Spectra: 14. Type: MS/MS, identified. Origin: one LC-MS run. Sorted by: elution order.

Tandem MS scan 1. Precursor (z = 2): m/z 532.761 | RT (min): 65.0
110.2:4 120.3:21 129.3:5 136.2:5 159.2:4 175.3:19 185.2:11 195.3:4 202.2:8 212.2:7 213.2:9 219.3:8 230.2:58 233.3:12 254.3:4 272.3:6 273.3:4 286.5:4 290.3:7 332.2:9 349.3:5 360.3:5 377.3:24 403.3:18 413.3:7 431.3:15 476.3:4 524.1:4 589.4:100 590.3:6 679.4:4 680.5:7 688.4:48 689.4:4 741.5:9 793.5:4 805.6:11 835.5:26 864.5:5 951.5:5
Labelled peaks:
mz,ion
589.4,y4
230.2,b2
688.4,y5
835.5,y6
377.3,b3
120.3,imm F
175.3,y1
403.3,y3
213.2,b2-17
202.2,a2
212.2,b2-18
290.3,y2
590.3,y4 iso1
272.3,y2-18
349.3,a3
360.3,b3-17
159.2,imm W
689.4,y5 iso1
476.3,b4
Candidate: DNFVWIDR
Estimated probability: 0.99
Measured neutral mass: 1063.507 Da | Order taken from the database: D1-N2

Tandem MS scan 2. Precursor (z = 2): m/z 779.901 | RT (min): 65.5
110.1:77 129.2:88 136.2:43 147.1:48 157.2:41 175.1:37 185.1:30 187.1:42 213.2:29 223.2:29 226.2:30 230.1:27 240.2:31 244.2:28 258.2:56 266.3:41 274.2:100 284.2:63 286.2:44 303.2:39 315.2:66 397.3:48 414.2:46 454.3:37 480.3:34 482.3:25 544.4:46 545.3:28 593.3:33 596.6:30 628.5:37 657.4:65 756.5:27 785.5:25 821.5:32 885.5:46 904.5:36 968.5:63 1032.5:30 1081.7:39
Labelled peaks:
mz,ion
129.2,a2
110.1,imm H
657.4,y5
284.2,y2
258.2,a3
397.3,y3
147.1,y1
544.4,y4
885.5,y7
414.2,b4
286.2,b3
157.2,b2
266.3,y2-18
1032.5,y8
756.5,y6
785.5,b7-18
Candidate: VGEQLM[+15.9949]EVLM[+15.9949]LHK
Estimated probability: 0.99
Measured neutral mass: 1557.787 Da | Order taken from the database: V1-G2

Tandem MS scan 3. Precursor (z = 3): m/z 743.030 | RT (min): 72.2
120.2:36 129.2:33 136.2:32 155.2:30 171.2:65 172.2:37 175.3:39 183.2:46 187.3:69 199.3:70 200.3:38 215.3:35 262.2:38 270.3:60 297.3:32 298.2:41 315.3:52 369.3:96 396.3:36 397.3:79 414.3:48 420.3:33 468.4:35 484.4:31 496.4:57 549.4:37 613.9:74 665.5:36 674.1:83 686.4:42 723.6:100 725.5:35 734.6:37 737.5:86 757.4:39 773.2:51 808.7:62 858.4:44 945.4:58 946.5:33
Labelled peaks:
mz,ion
723.6,y14^2
674.1,y13^2
808.7,y16^2
945.4,y9
315.3,b3
773.2,y15^2
414.3,b4
686.4,y6
175.3,y1
757.4,y7
262.2,y2
549.4,y5
420.3,y4
946.5,y9 iso1
Candidate: QADVVVAVVGESQGMAHEASSR
Estimated probability: 0.99
Measured neutral mass: 2226.068 Da | Order taken from the database: Q1-D3, G10-Q13, G14-M15, A19-S20

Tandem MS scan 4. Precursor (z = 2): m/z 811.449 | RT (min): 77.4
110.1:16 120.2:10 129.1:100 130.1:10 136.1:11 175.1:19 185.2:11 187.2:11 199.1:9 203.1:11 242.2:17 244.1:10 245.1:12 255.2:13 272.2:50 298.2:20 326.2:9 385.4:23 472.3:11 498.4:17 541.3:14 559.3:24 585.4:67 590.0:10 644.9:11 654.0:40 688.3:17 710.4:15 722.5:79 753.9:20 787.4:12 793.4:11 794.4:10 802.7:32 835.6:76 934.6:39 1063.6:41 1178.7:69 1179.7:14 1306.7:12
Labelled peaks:
mz,ion
722.5,y6
835.6,y7
1178.7,y10
585.4,y5
272.2,y2
1063.6,y9
654.0,y11^2
934.6,y8
802.7,precursor-18^2
559.3,b5
385.4,y3
753.9,y13^2
298.2,b3-18
175.1,y1 or a2
498.4,y4
688.3,b6
110.1,imm H
710.4,y12^2
1179.7,y10 iso1
541.3,b5-18
255.2,y2-17
787.4,b7
1306.7,y11
644.9,y11-18^2
185.2,b2-18
203.1,b2
590.0,y10^2
Candidate: DSLKDEVLHSLLPR
Estimated probability: 0.99
Measured neutral mass: 1620.883 Da | Order taken from the database: P13-R14

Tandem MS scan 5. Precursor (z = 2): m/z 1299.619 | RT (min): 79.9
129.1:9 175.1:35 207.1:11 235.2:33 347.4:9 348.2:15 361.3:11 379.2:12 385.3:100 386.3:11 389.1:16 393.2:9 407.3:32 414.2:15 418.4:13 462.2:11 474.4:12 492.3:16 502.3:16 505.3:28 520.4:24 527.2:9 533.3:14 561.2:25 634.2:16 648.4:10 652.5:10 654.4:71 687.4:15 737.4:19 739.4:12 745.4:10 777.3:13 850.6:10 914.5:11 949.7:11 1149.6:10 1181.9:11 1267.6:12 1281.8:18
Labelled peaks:
mz,ion
385.3,y3
654.4,y6
175.1,y1
407.3,b4
520.4,b5
634.2,b6
492.3,a5
389.1,b4-18
502.3,b5-18
687.4,b7-18
379.2,a4
914.5,y8
386.3,y3 iso1
Candidate: ATPHINAEM[+15.9949]GDFADVVLM[+15.9949]PGDPLR
Estimated probability: 0.90
Measured neutral mass: 2597.223 Da | Order taken from the database: A1-H4, A7-V16, L17-M18, P19-D21, P22-L23

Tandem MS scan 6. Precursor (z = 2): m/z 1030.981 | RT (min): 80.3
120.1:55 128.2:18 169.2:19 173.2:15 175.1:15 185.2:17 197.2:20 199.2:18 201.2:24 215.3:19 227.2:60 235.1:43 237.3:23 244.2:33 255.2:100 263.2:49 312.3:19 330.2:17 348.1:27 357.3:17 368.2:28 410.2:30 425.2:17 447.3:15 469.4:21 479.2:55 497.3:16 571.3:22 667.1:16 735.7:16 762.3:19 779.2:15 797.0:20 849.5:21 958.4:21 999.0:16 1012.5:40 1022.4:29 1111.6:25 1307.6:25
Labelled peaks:
mz,ion
479.2,b4-18
120.1,imm F
263.2,b2
235.1,a2
1012.5,y9
244.2,y2-18
410.2,b3
1307.6,y12
1111.6,y10
849.5,y8
469.4,a4
762.3,y7
497.3,b4
447.3,y4
Candidate: DFFSIGSPVVYSNSNNADK
Estimated probability: 0.99
Measured neutral mass: 2059.947 Da | Order taken from the database: D1-F2, I5-S7, P8-V9, N13-N15, N16-K19

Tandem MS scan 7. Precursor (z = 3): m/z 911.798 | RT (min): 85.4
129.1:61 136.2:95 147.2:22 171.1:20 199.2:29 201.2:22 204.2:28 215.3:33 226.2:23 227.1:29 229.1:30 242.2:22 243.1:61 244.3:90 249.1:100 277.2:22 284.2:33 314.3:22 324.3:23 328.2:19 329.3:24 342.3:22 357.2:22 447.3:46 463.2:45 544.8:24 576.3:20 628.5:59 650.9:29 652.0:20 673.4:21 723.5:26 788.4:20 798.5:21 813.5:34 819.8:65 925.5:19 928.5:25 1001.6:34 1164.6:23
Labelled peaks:
mz,ion
249.1,a2
136.2,imm Y
819.8,y22^3
129.1,y1-18
628.5,y6
813.5,y8
204.2,y2
723.5,b12-18^2
928.5,y9
277.2,b2
147.2,y1
Candidate: YLPESM[+15.9949]DIVHYVDNLDGKPLLTGK
Estimated probability: 0.90
Measured neutral mass: 2732.372 Da | Order taken from the database: Y1-L2, P3-L15, G17-K18, P19-T22

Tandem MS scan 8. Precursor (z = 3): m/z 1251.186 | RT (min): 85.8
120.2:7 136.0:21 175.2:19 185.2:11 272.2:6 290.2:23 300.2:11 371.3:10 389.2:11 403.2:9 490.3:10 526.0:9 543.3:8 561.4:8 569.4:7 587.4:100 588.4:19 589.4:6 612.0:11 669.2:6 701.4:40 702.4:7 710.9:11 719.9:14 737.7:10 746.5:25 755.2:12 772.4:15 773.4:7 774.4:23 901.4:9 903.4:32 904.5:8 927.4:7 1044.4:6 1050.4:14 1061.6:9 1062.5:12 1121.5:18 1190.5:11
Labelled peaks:
mz,ion
587.4,y5
701.4,y6
903.4,b8
774.4,b7
290.2,y2
136.0,imm Y
175.2,y1
588.4,y5 iso1
1121.5,b10
772.4,y7
719.9,b13^2
1050.4,b9
612.0,b11^2
1190.5,y10
371.3,b3
490.3,y4
403.2,y3
1061.6,y9
901.4,y8
526.0,b9^2
561.4,b10^2
904.5,b8 iso1
702.4,y6 iso1
773.4,y7 iso1
569.4,y5-18
120.2,imm F
669.2,b12^2
272.2,y2-18
1044.4,y9-17
Candidate: RVDTC[+57.0215]AAEFATDTAYMYSTYEDEC[+57.0215]EANPSIDR
Estimated probability: 0.90
Other contenders: RVDTC[+57.0215]AAEFATDTAYMYSTYEDEC[+57.0215]EANPSVER (0.10)
Measured neutral mass: 3750.536 Da | Order taken from the database: R1-D3, T4-A7, A14-D22

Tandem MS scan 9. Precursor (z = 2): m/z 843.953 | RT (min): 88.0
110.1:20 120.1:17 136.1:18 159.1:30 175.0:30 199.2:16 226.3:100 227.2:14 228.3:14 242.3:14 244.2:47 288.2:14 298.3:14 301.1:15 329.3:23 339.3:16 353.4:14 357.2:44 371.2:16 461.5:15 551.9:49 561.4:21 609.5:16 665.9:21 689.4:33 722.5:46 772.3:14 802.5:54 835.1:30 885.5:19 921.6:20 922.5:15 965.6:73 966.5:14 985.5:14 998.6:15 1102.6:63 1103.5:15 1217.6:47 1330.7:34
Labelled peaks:
mz,ion
226.3,b3-18
965.6,y7
1102.6,y8
802.5,y6
551.9,y8^2
244.2,b3
1217.6,y9
722.5,y11^2 or b7
357.2,b4
1330.7,y10
689.4,y5
835.1,precursor-18^2
175.0,y1
329.3,a4
665.9,y10^2
561.4,y4
110.1,imm H
885.5,b8
136.1,imm Y
339.3,b4-18
609.5,y9^2
1103.5,y8 iso1
998.6,b9
966.5,y7 iso1
288.2,y2
772.3,y12^2
Candidate: GSVILDHYIQC[+57.0215]LLR
Estimated probability: 0.99
Measured neutral mass: 1685.891 Da | Order taken from the database: G1-S2, C11-L12

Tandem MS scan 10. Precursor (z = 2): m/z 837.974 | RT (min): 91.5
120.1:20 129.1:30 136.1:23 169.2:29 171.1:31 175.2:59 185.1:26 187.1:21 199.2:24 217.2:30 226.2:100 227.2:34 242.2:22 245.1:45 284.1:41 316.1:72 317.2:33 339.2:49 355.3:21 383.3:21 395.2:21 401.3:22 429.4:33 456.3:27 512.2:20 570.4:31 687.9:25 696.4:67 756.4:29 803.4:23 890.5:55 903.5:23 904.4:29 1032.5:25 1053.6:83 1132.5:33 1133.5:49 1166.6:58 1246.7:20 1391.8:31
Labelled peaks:
mz,ion
1053.6,y9
696.4,y12^2
175.2,y1
1166.6,y10
890.5,y8
284.1,b3
1391.8,y12
171.1,b2
803.4,y7
136.1,imm Y
Candidate: GLIPQLYSSSLILDR
Estimated probability: 0.99
Measured neutral mass: 1673.933 Da | Order taken from the database: G1-L2, P4-Q5, S9-D14

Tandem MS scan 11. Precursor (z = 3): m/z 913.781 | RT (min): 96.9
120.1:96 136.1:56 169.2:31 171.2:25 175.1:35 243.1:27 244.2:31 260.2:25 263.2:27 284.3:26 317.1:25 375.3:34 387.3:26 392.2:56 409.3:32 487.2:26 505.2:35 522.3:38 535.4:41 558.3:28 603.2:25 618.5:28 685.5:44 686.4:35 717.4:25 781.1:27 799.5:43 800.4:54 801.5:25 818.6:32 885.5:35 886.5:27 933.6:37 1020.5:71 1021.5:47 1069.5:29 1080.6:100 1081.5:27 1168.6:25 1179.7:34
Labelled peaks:
mz,ion
1080.6,y10
120.1,imm F
392.2,y4
799.5,b8
933.6,y9
505.2,y5
1179.7,y11
818.6,y8
558.3,b6
618.5,y6
781.1,b15^2
1081.5,y10 iso1
487.2,b5
284.3,b3-18
Candidate: M[+15.9949]GPGQALQLFDGSNQVFDAEIISASK
Estimated probability: 0.90
Measured neutral mass: 2738.321 Da | Order taken from the database: M1-Q5, L7-Q8, L9-Q15, A19-E20, S23-K26

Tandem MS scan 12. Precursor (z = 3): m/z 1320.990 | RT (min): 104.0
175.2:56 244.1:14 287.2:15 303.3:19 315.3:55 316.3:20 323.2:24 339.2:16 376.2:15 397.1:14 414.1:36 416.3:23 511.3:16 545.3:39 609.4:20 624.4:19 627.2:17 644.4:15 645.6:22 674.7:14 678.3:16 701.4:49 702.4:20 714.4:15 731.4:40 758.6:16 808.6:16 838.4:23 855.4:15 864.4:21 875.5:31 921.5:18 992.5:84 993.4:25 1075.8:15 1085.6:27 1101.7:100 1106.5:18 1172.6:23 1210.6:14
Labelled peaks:
mz,ion
1101.7,y21^2
992.5,b9 or y9
175.2,y1
701.4,y6
545.3,y4
416.3,y3
838.4,b7
864.4,y7
702.4,y6 iso1
303.3,y2
644.4,y5
Candidate: YALDNNM[+15.9949]PGLENLALIPGC[+57.0215]VGSSPIQNIGAYGVELQR with an M+1 precursor
Estimated probability: 0.85
Other contenders: YTLQEGM[+15.9949]PGLENLALIPGC[+57.0215]VGSSPIQNIGAYGVELQR (0.05)
Measured neutral mass: 3959.948 Da (M+1 peak) | Order taken from the database: Y1-M7, P8-I16, P17-A30

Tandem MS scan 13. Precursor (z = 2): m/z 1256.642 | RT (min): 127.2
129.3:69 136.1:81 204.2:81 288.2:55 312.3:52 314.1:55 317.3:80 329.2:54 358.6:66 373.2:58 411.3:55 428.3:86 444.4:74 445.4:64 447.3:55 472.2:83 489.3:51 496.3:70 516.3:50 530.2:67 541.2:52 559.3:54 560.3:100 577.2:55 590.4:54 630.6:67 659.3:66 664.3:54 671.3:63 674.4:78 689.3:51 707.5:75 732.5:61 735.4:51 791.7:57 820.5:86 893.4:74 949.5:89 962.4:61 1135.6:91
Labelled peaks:
mz,ion
560.3,y5
1135.6,y10
949.5,y8
820.5,y7
472.2,a5 or y4-17
136.1,imm Y
707.5,y6
893.4,b8
732.5,y13^2
314.1,b3
489.3,y4
Candidate: LAEGEEYTVGQSISVELFADVKK
Estimated probability: 0.90
Measured neutral mass: 2511.269 Da | Order taken from the database: L1-E3, G4-T8, V9-G10, Q11-I13, S14-V15, D20-K23

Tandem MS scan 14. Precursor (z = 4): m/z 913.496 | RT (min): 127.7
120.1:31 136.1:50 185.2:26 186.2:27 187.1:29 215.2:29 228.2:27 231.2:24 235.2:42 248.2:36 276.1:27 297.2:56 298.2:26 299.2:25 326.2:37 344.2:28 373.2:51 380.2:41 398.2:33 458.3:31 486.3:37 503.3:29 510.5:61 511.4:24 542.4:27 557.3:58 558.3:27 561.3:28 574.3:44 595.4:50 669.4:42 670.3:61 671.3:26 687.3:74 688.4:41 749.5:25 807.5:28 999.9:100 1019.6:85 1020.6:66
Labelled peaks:
mz,ion
999.9,y18^2
1019.6,y9
687.3,b6
1020.6,y9 iso1
510.5,y9^2
557.3,b5-17
373.2,b3-17
595.4,y5
574.3,b5
688.4,b6 iso1
486.3,b4-17
248.2,y2
120.1,imm F
503.3,b4
344.2,y3-17 or b6^2
807.5,y7
558.3,b5-17 iso1
276.1,b2
231.2,y2-17
Candidate: QFNIALPAQTLETLIPHVQVTSTEPDLVSFLTK
Estimated probability: 0.90
Measured neutral mass: 3649.955 Da | Order taken from the database: Q1-F2, N3-I4, P7-I15, P16-E24, P25-D26, L27-V28, S29-L31, T32-K33

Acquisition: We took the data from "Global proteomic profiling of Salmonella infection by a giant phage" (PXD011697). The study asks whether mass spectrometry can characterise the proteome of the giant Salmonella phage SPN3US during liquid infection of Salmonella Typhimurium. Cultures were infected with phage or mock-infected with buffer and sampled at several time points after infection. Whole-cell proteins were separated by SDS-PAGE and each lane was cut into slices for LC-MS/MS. Sample conditions: organism: Salmonella enterica serovar Typhimurium; material: cells; medium: M9CA medium with glucose. Peptides were generated by digestion with trypsin. The instrument in this experiment was Orbitrap Fusion Lumos. Fragment m/z values are accurate only to about 0.5.